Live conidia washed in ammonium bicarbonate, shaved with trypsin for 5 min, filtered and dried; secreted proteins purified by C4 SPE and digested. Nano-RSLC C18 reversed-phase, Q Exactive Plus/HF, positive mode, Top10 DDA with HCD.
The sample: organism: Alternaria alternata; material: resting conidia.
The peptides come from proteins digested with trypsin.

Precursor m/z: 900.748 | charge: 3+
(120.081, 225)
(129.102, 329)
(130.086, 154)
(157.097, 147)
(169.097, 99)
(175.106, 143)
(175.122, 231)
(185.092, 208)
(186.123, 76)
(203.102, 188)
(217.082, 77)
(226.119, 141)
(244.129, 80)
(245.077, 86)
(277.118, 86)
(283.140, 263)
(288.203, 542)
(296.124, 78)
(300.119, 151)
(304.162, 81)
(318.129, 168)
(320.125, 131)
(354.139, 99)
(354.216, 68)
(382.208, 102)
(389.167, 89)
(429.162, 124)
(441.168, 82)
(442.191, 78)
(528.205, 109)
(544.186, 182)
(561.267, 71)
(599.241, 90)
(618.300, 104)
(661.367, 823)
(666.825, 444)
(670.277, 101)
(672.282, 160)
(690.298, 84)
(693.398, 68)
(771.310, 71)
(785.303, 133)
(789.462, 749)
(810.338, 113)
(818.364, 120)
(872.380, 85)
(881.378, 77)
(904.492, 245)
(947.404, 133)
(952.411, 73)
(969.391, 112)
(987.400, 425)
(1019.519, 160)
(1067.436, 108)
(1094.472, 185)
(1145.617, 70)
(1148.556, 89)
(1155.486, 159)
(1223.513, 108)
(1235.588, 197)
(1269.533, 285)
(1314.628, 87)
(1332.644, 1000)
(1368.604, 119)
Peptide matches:
- TTDAASSHTDPANVPSEDDKPFEIR [almost certain]
Modifications: none
Formula: C113H174N32O45
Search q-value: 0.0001
Neutral mass: 2699.222 Da
Residues whose order the peaks leave open: A5-T9, P11-A12, P21-E23
Labelled peaks:
175.122	y(1)
288.203	y(2)
661.367	y(5)
789.462	y(6)
904.492	y(7)
1019.519	y(8)
1148.556	y(9)
1235.588	y(10)
618.300	y(10)(2+)
1332.644	y(11)
666.825	y(11)(2+)
203.102	b(2)
318.129	b(3)
389.167	b(4)
872.380	b(9)
987.400	b(10)
1155.486	b(12)
1269.533	b(13)
1368.604	b(14)
1314.628	y(11)-H2O
185.092	b(2)-H2O
300.119	b(3)-H2O
442.191	b(5)-H2O
969.391	b(10)-H2O
175.106	a(2)
169.097	internal PA
217.082	internal TD
244.129	internal DK
245.077	internal ED
277.118	internal FE
283.140	internal PAN
354.139	internal HTD
382.208	internal PANV
429.162	internal PSED
544.186	internal PSEDD
672.282	internal PSEDDK
120.081	immonium F